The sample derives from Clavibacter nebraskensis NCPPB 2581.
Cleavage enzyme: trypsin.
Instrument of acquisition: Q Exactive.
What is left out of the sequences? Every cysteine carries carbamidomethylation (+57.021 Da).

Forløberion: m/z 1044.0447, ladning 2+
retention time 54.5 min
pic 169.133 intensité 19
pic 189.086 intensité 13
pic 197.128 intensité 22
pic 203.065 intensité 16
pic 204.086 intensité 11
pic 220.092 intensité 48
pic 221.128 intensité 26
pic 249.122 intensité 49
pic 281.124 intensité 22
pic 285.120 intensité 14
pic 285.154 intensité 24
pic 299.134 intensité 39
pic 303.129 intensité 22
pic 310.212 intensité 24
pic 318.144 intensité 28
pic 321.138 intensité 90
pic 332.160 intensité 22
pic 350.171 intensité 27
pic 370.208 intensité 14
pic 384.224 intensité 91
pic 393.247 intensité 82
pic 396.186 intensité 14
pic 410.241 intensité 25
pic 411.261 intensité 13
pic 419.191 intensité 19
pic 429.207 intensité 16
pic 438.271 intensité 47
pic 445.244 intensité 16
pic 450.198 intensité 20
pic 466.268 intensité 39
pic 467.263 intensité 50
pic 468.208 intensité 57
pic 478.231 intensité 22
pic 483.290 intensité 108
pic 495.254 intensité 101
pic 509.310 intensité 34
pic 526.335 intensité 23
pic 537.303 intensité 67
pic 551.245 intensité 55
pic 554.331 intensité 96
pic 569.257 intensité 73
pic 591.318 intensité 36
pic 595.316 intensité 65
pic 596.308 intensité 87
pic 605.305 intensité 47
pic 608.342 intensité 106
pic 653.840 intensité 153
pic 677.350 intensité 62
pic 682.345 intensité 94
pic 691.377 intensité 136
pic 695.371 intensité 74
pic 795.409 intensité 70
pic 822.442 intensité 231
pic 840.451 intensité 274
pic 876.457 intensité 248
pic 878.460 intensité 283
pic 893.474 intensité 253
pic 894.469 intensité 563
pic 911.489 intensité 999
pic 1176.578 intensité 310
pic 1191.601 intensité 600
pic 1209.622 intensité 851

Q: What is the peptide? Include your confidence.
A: VGLNVAGTQAPSNPVLTFTSN
Posterior probability: 99%

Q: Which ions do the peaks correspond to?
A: 911.489 b10; 1209.622 b13; 1191.601 b13-H2O; 894.469 b10-NH3; 1176.578 y11; 878.460 y8; 840.451 b9; 893.474 b10-H2O; 822.442 b9-H2O; 483.290 b5; 608.342 int. PSNPVL; 495.254 int. PSNPV; 554.331 b6; 682.345 y6; 384.224 b4; 321.138 y3; 695.371 b8-NH3; 569.257 y5; 537.303 b6-NH3; 468.208 y4; 551.245 y5-H2O; 249.122 int. TF; 220.092 y2; 466.268 b5-NH3; 299.134 int. PSN; 350.171 int. TFT; 221.128 int. TF-CO; 285.154 int. GLN; 310.212 int. PVL; 526.335 a6; 281.124 int. PSN-H2O; 332.160 int. TFT-H2O; 197.128 int. PV; 303.129 y3-H2O; 450.198 y4-H2O; 169.133 int. PV-CO; 203.065 y2-NH3; 396.186 int. PSNP; 189.086 int. TS; 411.261 int. PVLT

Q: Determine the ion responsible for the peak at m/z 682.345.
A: m/z 682.345 is due to y6, that is, the last 6 residues (LTFTSN), charge 1+.

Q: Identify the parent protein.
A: Endoglucanase (cel, A0AAI9EL30), residues 524 to 544.